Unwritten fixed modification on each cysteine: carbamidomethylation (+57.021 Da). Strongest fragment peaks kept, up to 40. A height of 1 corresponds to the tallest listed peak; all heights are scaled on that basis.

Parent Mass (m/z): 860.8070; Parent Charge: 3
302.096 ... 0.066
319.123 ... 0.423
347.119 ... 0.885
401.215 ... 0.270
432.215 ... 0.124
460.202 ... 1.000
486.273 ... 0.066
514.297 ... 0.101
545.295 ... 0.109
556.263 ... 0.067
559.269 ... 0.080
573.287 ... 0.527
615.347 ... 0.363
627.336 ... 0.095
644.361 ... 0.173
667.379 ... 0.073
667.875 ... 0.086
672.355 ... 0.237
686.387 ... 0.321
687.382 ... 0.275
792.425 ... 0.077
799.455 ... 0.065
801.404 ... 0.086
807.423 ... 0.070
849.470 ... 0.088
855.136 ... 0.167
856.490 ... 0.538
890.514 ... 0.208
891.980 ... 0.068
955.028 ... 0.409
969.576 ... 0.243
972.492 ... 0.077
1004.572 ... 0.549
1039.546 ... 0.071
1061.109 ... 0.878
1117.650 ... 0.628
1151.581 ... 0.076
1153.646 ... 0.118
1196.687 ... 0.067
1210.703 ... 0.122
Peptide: CWLLVEGLYLHNLLGLATLPER, 99%
Theoretical neutral mass: 2579.3934 Da; Precursor error: +2.2 ppm; Share of listed intensity explained: 87%; Bond coverage: 15 of 21; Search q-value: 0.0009; Protein match: Glucagon receptor (GCGR, P47871); Location: 240-261; Neutral mass: 2579.399 Da; Termini: one end was not made by the enzyme; Order not fixed by the main ion series: G7-L10, N12-L13, P20-R22
What each peak is: 319.123 (a2+) | 347.119 (b2+) | 401.215 (y3+) | 432.215 (a3+) | 460.202 (b3+) | 514.297 (y4+) | 545.295 (a4+) | 573.287 (b4+) | 615.347 (y5+) | 644.361 (a5+) | 667.379 (y12++) | 667.875 (y12++ M+1) | 672.355 (b5+) | 686.387 (y6+) | 799.455 (y7+) | 801.404 (b6+) | 855.136 (precursor-NH3+++) | 856.490 (y8+) | 890.514 (y16++) | 955.028 (y17++) | 969.576 (y9+) | 1004.572 (y18++) | 1061.109 (y19++) | 1117.650 (y20++) | 1196.687 (y11+) | 1210.703 (y21++)

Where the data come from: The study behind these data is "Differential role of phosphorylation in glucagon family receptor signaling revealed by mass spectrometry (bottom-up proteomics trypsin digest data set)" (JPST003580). Sampled organism(s): Homo sapiens. Sample conditions: strain: FreeStyle 293-F; material: cells; treatment: vehicle (DMSO); time: 10 min. Protease: trypsin.